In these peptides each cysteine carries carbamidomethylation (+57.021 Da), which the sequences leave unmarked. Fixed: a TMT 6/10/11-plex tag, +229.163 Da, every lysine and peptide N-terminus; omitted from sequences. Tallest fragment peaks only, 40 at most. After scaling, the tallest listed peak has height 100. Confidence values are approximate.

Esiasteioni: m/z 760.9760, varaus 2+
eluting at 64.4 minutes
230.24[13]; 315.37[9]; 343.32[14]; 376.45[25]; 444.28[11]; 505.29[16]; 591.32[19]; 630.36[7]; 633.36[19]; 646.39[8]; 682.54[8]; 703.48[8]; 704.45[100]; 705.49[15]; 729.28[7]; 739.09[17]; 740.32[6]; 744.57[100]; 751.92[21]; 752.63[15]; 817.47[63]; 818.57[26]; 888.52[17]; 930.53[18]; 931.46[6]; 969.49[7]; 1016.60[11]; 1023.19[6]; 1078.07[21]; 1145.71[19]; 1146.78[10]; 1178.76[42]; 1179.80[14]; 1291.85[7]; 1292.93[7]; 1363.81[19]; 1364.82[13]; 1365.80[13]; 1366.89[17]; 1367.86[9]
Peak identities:
a(1) 315.37
b(1) 343.32
y(1) 376.45
b(2) 444.28
y(2) 505.29
b(3) 591.32
y(3) 633.36
y(4) 704.45
y(4) 13C 705.49
prec-H2O^2 751.92
y(5) 817.47
y(5) 13C 818.57
b(6) 888.52
y(6) 930.53
y(6) 13C 931.46
b(7) 1016.60
b(8) 1145.71
b(8) 13C 1146.78
y(8) 1178.76
y(8) 13C 1179.80
Assignment: ITFLIAQEK, 99%
Matched intensity: 61%
Observed mass: 1519.937 Da

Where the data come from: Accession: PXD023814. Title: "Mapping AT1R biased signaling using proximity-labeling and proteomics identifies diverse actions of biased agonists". In terms of species, the sample is from Homo sapiens. Enzyme used for proteolysis: trypsin. Precursors were fragmented using CID. MS2 resolution: low (0.5 m/z tolerance).